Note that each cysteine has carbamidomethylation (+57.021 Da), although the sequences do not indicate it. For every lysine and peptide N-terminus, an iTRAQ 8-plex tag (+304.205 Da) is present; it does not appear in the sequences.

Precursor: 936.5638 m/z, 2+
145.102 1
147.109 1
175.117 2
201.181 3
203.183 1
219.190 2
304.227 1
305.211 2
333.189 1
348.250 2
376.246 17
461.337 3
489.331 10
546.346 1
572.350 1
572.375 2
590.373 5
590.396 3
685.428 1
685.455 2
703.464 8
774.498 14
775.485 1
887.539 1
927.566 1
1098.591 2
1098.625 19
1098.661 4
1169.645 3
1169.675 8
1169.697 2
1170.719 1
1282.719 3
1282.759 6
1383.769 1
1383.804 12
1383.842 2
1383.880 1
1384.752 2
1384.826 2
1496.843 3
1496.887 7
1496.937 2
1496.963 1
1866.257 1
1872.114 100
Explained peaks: 175.117 y_1 | 305.211 intact tag | 333.189 y_3 | 348.250 a_1 | 376.246 b_1 | 461.337 a_2 | 489.331 b_2 | 572.375 b_3-H2O | 590.373 b_3 | 685.455 b_4-H2O | 703.464 b_4 | 774.498 b_5 | 887.539 y_9 | 927.566 parent-H2O++ | 1098.625 y_11 | 1169.675 y_12 | 1282.759 y_13 | 1383.804 y_14 | 1496.887 y_15 | 1872.114 parent
Top hit: AITLAPNATIVAVASR (prob. 99%)
Modifications: only the fixed ones
Monoisotopic mass: 1871.1147 Da
Mass error: -0.9 ppm
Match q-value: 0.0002
Source protein: Uncharacterized protein (Ahy_B05g073762, A0A444YWX2)
Position in protein: 25-40
Organism: Arachis hypogaea

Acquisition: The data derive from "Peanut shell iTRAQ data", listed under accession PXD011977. Source species: Arachis hypogaea. Sample conditions: run type: fraction series; material: shell; extract: high-pH reversed-phase peptide fraction; itraq channels: mixed treatment conditions. enzyme=trypsin. Tandem mass spectra were obtained on TripleTOF 5600.